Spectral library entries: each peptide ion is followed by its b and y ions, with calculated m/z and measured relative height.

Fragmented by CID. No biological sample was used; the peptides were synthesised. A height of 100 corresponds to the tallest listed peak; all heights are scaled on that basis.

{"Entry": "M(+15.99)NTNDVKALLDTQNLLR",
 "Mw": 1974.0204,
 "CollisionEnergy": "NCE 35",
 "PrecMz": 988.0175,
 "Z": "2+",
 "mass_to_charge": [288.203,363.133,401.287,477.176,502.247,515.330,543.319,578.838,592.203,616.303,642.885,643.389,666.827,691.272,692.420,744.436,787.878,819.367,844.420,857.478,859.463,890.404,914.500,972.547,1003.488,1085.631,1116.572,1156.668,1231.599,1284.763,1332.646,1383.832,1460.705,1498.859,1574.748,1612.902,1687.832,1713.949,1800.916,1827.992],
 "int": [1,3,4,3,4,9,2,2,23,1,2,9,4,12,17,100,4,8,5,23,69,13,12,61,11,56,16,97,49,56,4,62,3,10,4,8,2,2,8,1],
 "annotation": ["y2","b3","y3","b4","b9^2","y4","y9^2","y10^2","b5","b11^2","y11^2","y5","b12^2","b6","y12^2","y6","b14^2","b7","b15^2","y15^2","y7","b8","y16^2","y8","b9","y9","b10","y10","b11","y11","b12","y12","b13","y13","b14","y14","b15","y15","b16","y16"]}

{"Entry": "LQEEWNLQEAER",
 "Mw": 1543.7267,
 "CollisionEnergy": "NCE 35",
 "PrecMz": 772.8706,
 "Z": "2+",
 "mass_to_charge": [242.150,304.162,371.193,373.196,375.199,430.217,500.235,504.241,523.257,587.778,632.300,652.299,686.314,716.329,745.384,800.357,859.427,913.441,1041.500,1045.506,1170.543,1174.549,1241.580,1303.591,1370.622,1431.650],
 "int": [19,10,15,1,25,1,18,54,2,1,88,6,23,11,48,10,95,26,15,87,11,45,7,100,11,1],
 "annotation": ["b2","y2","b3","y6^2","y3","y7^2","b4","y4","y8^2","y9^2","y5","y10^2","b5","y11^2","y6","b6","y7","b7","b8","y8","b9","y9","b10","y10","b11","y11"]}

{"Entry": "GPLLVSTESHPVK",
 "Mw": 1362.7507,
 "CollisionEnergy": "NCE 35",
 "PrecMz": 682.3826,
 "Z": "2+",
 "mass_to_charge": [246.181,268.166,343.234,381.250,399.211,442.727,480.293,480.318,492.261,511.269,548.803,559.796,567.325,567.350,605.346,609.330,653.872,668.398,696.367,797.415,797.440,884.447,884.472,983.516,1021.531,1096.600,1118.584,1209.684,1217.652],
 "int": [2,9,16,12,1,1,29,29,2,1,19,3,48,48,5,4,8,3,10,23,23,100,100,62,19,10,1,2,8],
 "annotation": ["y2","b3","y3","b4","y7^2","y8^2","y4","b5","y9^2","b10^2","y10^2","b11^2","y5","b6","y11^2","b12^2","y12^2","b7","y6","y7","b8","y8","b9","y9","b10","y10","b11","y11","b12"]}

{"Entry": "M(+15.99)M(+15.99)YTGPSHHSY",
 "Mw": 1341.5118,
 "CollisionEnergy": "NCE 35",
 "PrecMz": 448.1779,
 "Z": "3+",
 "mass_to_charge": [182.081,269.113,272.119,295.078,315.635,364.162,392.672,406.172,443.196,458.141,469.181,524.728,537.710,543.231,559.189,581.226,598.245,616.211,630.263,713.263,727.316,784.337,800.295,885.385,937.354],
 "int": [19,31,6,19,1,68,55,100,1,5,3,94,51,21,11,86,33,27,23,1,11,8,1,2,2],
 "annotation": ["y1","y2","y4^2","b2","y5^2","y6^2","y7^2","y3","y8^2","b3","b8^2","y9^2","b9^2","y4","b4","b10^2","y10^2","b5","y5","b6","y6","y7","b7","y8","b8"]}